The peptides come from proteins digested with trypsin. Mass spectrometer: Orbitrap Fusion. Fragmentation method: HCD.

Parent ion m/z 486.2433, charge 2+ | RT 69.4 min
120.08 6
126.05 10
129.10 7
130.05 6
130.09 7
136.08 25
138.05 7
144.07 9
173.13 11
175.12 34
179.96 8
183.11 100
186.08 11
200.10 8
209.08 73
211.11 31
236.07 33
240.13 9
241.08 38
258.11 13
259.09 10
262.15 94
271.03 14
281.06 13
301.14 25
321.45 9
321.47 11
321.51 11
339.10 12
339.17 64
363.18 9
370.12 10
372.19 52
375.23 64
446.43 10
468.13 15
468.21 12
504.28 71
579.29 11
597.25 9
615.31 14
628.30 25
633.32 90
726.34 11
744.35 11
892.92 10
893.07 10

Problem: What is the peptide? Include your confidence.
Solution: (pyro)-QVQEEISR (confident, 99%)

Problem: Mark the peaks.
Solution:
175.12  y1 +R
262.15  y2 +S
375.23  y3 +I
504.28  y4 +E
633.32  y5 +E
211.11  b2 +(pyro)-QV
339.17  b3 +Q
468.21  b4 +E
597.25  b5 +E
615.31  y5-H2O
744.35  y6-NH3
372.19  y6-H2O^2
183.11  a2
241.08  internal EE-H2O
258.11  internal QE
259.09  internal EE

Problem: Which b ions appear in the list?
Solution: b2, b3, b4 and b5.